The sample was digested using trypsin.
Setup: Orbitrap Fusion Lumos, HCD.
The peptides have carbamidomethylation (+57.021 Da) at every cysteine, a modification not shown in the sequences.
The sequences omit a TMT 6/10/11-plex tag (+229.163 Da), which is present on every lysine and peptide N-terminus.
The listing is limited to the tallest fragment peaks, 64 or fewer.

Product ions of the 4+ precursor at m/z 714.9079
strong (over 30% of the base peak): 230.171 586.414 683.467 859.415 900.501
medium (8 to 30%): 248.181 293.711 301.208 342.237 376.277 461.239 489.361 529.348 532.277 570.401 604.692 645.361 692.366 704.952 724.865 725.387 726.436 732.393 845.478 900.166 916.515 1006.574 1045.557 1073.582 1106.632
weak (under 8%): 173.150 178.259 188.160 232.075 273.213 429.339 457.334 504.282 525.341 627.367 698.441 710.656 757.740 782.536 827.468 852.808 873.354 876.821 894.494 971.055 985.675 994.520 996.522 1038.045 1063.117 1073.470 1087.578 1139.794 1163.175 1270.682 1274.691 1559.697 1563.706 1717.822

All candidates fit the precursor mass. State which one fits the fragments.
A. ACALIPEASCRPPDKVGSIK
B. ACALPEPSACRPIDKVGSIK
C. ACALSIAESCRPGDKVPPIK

Option C, ACALSIAESCRPGDKVPPIK.

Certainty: 0.99
Ions assigned: 230.17 -> intact tag; 232.08 -> internal CA; 273.21 -> a1; 293.71 -> y3++; 301.21 -> b1; 342.24 -> y4++; 376.28 -> y1; 429.34 -> internal KV-CO; 457.33 -> internal KV; 461.24 -> b2; 489.36 -> y2; 504.28 -> a3; 532.28 -> b3; 570.40 -> y6++; 586.41 -> y3; 604.69 -> y12+++; 627.37 -> internal PGDK; 645.36 -> b4; 683.47 -> y4; 692.37 -> b15+++; 704.95 -> y9++; 710.66 -> prec-NH3++++; 724.87 -> b11++; 725.39 -> b16+++; 726.44 -> internal PGDKV; 732.39 -> b5; 757.74 -> b17+++; 782.54 -> y5; 827.47 -> b6-H2O; 845.48 -> b6; 852.81 -> y19+++; 859.42 -> b14++; 916.52 -> b7; 971.06 -> y13++; 1006.57 -> y14++; 1038.05 -> b15++; 1045.56 -> b8; 1063.12 -> y15++; 1087.58 -> b16++; 1106.63 -> y16++; 1139.79 -> y6; 1163.18 -> y17++; 1717.82 -> b14